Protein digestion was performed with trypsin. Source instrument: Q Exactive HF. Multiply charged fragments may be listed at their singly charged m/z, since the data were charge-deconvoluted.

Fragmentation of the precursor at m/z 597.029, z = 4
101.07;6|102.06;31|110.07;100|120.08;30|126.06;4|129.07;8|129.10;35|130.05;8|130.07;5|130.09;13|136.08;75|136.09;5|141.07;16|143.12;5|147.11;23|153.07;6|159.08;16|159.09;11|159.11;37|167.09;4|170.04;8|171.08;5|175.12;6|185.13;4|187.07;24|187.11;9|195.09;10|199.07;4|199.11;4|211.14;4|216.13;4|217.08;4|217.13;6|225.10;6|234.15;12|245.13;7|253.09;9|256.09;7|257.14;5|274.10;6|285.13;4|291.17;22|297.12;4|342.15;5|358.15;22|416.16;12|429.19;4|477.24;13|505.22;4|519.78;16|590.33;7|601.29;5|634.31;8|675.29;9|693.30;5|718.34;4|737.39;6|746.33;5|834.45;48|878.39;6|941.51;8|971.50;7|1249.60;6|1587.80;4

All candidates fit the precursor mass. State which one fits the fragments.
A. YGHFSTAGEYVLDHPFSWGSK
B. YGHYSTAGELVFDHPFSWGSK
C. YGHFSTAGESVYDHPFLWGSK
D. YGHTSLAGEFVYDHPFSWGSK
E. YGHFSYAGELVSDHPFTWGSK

C

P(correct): 99%
Labelled peaks: 110.07 Imm-H; 136.08 Imm-Y; 834.45 y7; 159.11 int(SV-CO); 129.10 y1-H2O; 102.06 Imm-E; 120.08 Imm-F; 187.07 int(GE); 147.11 y1; 358.15 b3; 291.17 y3; 159.08 int(GE-CO); 130.09 y1-NH3; 477.24 y4; 234.15 y2; 416.16 int(YDH); 159.09 Imm-W; 195.09 int(GH); 253.09 int(DH); 187.11 int(SV); 675.29 b6-H2O; 129.07 int(AG); 245.13 int(PF); 256.09 int(GES-H2O); 590.33 y5; 971.50 y8; 274.10 int(GES); 225.10 int(DH-CO); 1249.60 y10; 217.13 int(PF-CO); 101.07 int(AG-CO); 737.39 y6; 342.15 int(GHF); 693.30 b6; 257.14 int(HF-CO); 746.33 b7-H2O; 199.07 int(ES-H2O); 505.22 b4; 217.08 int(ES); 285.13 int(HF); 718.34 y12 2+; 167.09 int(GH-CO); 429.19 int(GHFS); 216.13 y2-H2O